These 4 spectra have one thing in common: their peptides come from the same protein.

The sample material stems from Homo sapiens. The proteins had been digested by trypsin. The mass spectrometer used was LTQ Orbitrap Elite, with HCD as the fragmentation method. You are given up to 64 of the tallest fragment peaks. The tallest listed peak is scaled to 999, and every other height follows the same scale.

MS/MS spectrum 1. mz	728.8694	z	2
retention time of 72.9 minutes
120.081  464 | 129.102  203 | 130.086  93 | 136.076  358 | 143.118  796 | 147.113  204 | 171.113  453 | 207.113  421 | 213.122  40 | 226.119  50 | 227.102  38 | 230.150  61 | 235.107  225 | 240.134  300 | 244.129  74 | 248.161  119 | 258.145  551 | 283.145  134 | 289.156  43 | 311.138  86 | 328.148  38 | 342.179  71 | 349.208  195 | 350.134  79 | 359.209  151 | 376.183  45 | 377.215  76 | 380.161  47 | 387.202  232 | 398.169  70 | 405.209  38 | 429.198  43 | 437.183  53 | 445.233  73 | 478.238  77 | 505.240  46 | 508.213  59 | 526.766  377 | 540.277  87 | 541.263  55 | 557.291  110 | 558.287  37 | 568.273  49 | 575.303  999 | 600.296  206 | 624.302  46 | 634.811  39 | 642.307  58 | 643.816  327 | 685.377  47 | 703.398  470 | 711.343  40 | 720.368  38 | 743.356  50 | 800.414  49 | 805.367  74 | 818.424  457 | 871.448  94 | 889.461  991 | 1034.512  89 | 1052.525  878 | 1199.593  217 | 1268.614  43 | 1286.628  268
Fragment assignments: 575.303 is y5, 889.461 is y8, 1052.525 is y9, 143.118 is a2, 258.145 is b3, 703.398 is y6, 120.081 is imm. F, 818.424 is y7, 171.113 is b2, 207.113 is int. SF-CO, 526.766 is y9(2+), 136.076 is imm. Y, 643.816 is y11(2+), 240.134 is b3-H2O, 1286.628 is y11, 387.202 is b4-H2O, 235.107 is int. SF, 1199.593 is y10, 600.296 is y10(2+), 147.113 is y1, 129.102 is y1-H2O, 349.208 is y3, 283.145 is int. FY-CO, 248.161 is y2, 557.291 is y5-H2O, 871.448 is y8-H2O, 130.086 is y1-NH3, 1034.512 is y9-H2O, 540.277 is a5, 311.138 is int. FY, 350.134 is int. YAD, 377.215 is a4, 244.129 is int. DK, 445.233 is y8(2+), 398.169 is int. SFY, 230.150 is a3, 800.414 is y7-H2O, 568.273 is b5, 380.161 is int. SFY-H2O, 1268.614 is y11-H2O, 429.198 is int. PETT, 634.811 is y11-H2O(2+), 227.102 is int. PE, 328.148 is int. PET, 405.209 is b4
Top candidate: GLSFYADKPETTK
How sure: 99%

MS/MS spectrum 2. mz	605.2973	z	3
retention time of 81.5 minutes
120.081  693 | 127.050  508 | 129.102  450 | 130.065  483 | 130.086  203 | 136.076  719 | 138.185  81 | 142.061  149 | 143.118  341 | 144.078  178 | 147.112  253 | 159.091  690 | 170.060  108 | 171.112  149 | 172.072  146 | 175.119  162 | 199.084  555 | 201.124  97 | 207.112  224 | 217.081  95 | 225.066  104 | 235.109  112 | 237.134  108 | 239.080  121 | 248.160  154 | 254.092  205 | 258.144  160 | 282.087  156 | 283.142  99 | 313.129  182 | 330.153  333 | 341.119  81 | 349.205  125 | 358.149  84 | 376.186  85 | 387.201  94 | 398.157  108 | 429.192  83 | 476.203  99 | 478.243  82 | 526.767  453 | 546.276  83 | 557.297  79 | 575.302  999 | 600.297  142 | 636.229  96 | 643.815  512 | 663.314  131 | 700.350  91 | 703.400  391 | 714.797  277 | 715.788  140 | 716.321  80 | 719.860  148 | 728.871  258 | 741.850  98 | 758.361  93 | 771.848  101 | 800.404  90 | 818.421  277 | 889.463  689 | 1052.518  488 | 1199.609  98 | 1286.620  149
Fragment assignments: 575.302 is y5, 136.076 is imm. Y, 120.081 is imm. F, 159.091 is imm. W, 889.463 is y8, 643.815 is y11(2+), 1052.518 is y9, 526.767 is y9(2+), 129.102 is y1-H2O, 703.400 is y6, 143.118 is int. GL-CO, 330.153 is a2, 818.421 is y7, 728.871 is y13(2+), 147.112 is y1, 207.112 is int. SF-CO, 130.086 is y1-NH3, 144.078 is a1, 258.144 is int. GLS, 248.160 is y2, 171.112 is int. GL, 1286.620 is y11, 719.860 is y13-H2O(2+), 172.072 is b1, 600.297 is y10(2+), 349.205 is y3, 235.109 is int. SF, 1199.609 is y10, 201.124 is int. LS, 700.350 is y12(2+), 800.404 is y7-H2O, 358.149 is b2, 478.243 is y4, 341.119 is b2-NH3, 557.297 is y5-H2O
Top candidate: [Carbamidomethyl]-NWGLSFYADKPETTK
How sure: 85%

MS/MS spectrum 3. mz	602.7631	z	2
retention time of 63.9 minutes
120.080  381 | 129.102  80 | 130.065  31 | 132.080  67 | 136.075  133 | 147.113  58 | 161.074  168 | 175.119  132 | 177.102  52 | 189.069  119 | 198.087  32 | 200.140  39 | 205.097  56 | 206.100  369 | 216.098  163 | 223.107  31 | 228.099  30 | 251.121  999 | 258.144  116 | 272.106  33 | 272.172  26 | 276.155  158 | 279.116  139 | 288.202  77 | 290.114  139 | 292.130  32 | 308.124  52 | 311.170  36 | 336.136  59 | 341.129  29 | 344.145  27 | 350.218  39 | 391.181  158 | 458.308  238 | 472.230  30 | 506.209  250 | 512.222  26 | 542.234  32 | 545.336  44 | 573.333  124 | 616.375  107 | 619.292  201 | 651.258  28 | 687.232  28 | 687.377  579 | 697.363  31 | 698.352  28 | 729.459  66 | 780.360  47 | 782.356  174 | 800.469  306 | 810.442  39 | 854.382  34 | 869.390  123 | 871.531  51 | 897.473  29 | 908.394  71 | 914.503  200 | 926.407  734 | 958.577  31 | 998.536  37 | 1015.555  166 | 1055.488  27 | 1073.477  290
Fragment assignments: 251.121 is a2, 926.407 is y8, 120.080 is imm. F, 1073.477 is y9, 506.209 is y4, 619.292 is y5, 782.356 is y6, 276.155 is y2, 391.181 is y3, 279.116 is b2, 290.114 is int. GSY-H2O, 136.075 is imm. Y, 869.390 is y7, 258.144 is y2-H2O, 129.102 is y1-H2O, 908.394 is y8-H2O, 336.136 is b3, 147.113 is y1, 205.097 is int. FG, 177.102 is int. FG-CO, 308.124 is int. GSY, 292.130 is int. FGS, 344.145 is int. LDD
Top candidate: MFGSYLDDEK
How sure: 99%

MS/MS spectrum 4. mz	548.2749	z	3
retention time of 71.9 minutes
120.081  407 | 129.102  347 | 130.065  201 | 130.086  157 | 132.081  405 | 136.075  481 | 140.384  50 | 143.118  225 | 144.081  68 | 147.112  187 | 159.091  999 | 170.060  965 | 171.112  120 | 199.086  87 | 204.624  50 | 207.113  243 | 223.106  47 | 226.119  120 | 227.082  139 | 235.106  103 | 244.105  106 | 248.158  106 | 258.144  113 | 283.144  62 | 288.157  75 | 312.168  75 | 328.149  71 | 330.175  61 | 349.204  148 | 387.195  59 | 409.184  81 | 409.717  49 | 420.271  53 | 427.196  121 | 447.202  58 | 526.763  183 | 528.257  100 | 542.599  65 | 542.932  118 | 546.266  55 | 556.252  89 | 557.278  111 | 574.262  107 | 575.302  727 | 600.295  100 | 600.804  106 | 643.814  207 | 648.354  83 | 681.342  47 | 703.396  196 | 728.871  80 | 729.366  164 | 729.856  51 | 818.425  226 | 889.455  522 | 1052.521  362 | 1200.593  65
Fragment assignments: 159.091 is imm. W, 575.302 is y5, 889.455 is y8, 136.075 is imm. Y, 120.081 is imm. F, 1052.521 is y9, 129.102 is y1-H2O, 207.113 is int. SF-CO, 818.425 is y7, 143.118 is int. GL-CO, 643.814 is y11(2+), 703.396 is y6, 147.112 is y1, 526.763 is y9(2+), 130.086 is y1-NH3, 349.204 is y3, 171.112 is int. GL, 542.932 is parent-NH3(3+) iso1, 258.144 is int. GLS, 244.105 is b2, 248.158 is y2, 235.106 is int. SF, 600.295 is y10(2+), 728.871 is y13(2+), 288.157 is y5(2+), 328.149 is int. PET, 542.599 is parent-NH3(3+), 409.717 is y7(2+)
Top candidate: WGLSFYADKPETTK
How sure: 99%

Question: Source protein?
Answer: Alpha-1-acid glycoprotein 2 (ORM2, P19652).

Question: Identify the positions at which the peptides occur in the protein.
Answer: MFGSYLDDEK (129-138), NWGLSFYADKPETTK (139-153), WGLSFYADKPETTK (140-153), GLSFYADKPETTK (141-153).

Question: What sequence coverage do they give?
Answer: Covered: 25 of 201 residues = 12%.